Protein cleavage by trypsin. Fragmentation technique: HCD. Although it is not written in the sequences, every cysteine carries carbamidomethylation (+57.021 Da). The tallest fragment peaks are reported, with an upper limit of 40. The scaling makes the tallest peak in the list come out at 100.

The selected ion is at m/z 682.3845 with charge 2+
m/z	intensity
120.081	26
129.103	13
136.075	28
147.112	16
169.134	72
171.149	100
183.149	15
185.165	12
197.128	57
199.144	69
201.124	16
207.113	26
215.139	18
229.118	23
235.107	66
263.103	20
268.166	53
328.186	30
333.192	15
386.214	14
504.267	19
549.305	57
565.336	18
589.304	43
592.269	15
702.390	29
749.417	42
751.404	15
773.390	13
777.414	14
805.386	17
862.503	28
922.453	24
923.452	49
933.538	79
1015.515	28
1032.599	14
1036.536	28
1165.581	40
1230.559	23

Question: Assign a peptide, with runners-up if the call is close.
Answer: {"YAPVAISLPAFSK": "99%"}

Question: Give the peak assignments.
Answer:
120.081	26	imm. F
129.103	13	y1-H2O
136.075	28	imm. Y
147.112	16	y1
169.134	72	unknown
171.149	100	unknown
183.149	15	unknown
185.165	12	unknown
197.128	57	unknown
199.144	69	unknown
201.124	16	unknown
207.113	26	a2
215.139	18	unknown
229.118	23	unknown
235.107	66	b2
263.103	20	unknown
268.166	53	int. APV
328.186	30	unknown
333.192	15	unknown
386.214	14	unknown
504.267	19	unknown
549.305	57	y5
565.336	18	y11²⁺
589.304	43	unknown
592.269	15	unknown
702.390	29	unknown
749.417	42	y7
751.404	15	unknown
773.390	13	unknown
777.414	14	unknown
805.386	17	unknown
862.503	28	y8
922.453	24	unknown
923.452	49	unknown
933.538	79	y9
1015.515	28	unknown
1032.599	14	y10
1036.536	28	unknown
1165.581	40	unknown
1230.559	23	unknown

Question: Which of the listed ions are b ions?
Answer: b2.

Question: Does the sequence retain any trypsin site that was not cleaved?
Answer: No site was missed.

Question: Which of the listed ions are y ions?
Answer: y1, y5, y7, y8, y9, y10 and y11.

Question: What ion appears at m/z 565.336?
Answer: What appears at m/z 565.336 is y11²⁺, namely the last 11 residues (PVAISLPAFSK), charge 2+.